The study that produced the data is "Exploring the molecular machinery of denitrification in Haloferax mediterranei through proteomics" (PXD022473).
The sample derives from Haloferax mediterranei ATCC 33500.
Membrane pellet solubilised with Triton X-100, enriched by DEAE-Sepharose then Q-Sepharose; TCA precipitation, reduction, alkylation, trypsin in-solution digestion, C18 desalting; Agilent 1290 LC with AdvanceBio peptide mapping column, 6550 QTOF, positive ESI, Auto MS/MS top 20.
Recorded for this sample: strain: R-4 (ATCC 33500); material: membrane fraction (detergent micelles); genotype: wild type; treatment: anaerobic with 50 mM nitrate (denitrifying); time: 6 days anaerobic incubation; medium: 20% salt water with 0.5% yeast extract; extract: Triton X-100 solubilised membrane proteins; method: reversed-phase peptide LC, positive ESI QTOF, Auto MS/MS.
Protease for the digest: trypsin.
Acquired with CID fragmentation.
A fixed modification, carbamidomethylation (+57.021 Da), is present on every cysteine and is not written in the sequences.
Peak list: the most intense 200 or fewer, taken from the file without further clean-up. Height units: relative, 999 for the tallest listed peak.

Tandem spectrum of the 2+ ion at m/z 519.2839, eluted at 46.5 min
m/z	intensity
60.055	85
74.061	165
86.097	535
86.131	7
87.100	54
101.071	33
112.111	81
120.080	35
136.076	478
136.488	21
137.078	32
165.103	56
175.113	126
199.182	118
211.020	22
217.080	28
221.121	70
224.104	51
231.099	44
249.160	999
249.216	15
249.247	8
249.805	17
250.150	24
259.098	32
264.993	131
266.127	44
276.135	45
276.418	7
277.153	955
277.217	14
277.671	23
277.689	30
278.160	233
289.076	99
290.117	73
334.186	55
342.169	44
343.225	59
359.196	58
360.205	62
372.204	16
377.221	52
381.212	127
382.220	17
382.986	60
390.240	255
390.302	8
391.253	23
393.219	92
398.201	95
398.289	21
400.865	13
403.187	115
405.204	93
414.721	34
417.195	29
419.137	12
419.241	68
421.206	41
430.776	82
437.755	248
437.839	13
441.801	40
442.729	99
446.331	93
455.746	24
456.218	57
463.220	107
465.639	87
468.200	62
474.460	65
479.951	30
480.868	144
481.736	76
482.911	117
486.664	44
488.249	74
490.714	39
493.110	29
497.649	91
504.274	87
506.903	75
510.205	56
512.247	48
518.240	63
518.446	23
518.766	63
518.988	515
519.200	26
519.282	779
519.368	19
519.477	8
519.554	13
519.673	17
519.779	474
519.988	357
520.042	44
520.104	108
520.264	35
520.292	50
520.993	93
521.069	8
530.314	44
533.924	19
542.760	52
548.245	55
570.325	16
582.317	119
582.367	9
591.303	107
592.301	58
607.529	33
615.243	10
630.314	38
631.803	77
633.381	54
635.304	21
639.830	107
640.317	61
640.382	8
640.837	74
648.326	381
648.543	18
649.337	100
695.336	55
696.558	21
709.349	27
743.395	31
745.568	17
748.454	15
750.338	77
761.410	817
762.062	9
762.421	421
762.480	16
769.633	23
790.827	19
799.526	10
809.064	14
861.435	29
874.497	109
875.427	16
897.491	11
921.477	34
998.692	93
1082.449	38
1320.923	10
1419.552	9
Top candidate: YLLGSVTER - likely; YLIGSVTER - unlikely
Ions assigned, taking the likeliest candidate:
- 74.061: immonium T
- 86.097: immonium L/I
- 87.100: immonium L/I isotope
- 136.076: immonium Y
- 137.078: immonium Y isotope
- 249.160: a2
- 277.153: b2
- 372.204: y7-H2O++
- 381.212: y7++
- 390.240: b3
- 405.204: y3
- 417.195: int(SVTE)
- 437.755: y8++
- 504.274: y4
- 519.282: parent++
- 591.303: y5
- 592.301: y5 isotope
- 630.314: y6-H2O
- 648.326: y6
- 743.395: y7-H2O
- 761.410: y7
- 762.421: y7 isotope
- 874.497: y8